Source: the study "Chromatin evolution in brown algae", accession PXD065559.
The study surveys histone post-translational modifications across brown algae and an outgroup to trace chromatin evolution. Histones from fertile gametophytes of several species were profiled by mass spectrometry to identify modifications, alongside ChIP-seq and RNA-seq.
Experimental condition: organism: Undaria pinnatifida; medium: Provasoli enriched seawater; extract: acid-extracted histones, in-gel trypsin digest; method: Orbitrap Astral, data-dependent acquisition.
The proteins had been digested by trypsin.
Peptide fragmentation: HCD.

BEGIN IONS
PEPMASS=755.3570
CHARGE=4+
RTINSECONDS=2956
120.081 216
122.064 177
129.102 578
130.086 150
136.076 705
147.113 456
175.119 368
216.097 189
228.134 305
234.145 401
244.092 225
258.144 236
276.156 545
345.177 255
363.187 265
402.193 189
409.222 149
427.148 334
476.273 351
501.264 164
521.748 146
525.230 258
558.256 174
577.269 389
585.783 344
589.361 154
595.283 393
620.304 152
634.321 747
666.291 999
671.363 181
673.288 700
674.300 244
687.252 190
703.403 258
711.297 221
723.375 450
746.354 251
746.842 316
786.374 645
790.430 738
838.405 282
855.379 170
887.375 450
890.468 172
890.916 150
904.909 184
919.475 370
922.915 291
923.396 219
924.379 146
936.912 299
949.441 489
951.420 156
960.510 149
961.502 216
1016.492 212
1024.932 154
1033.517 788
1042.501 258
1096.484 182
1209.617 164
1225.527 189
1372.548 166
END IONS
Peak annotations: 147.113 y1+ | 234.145 y2+ | 363.187 y3+ | 476.273 y4+ | 589.361 y5+ | 703.403 y6+ | 558.256 b5+ | 673.288 b6+ | 786.374 b7+ | 949.441 b8+ | 1096.484 b9+ | 1225.527 b10+ | 129.102 y1-H2O+ | 130.086 y1-NH3+ | 345.177 y3-H2O+ | 136.076 imm. Y
Top candidate: TREGNDLYM[Oxidation]EMKESGVIN[Deamidated]ETNLLESK selected as M+1
Probability: 0.75
Other candidates: TREGNDLYM[Oxidation]EMKESGVINETN[Deamidated]LLESK selected as M+1, 0.15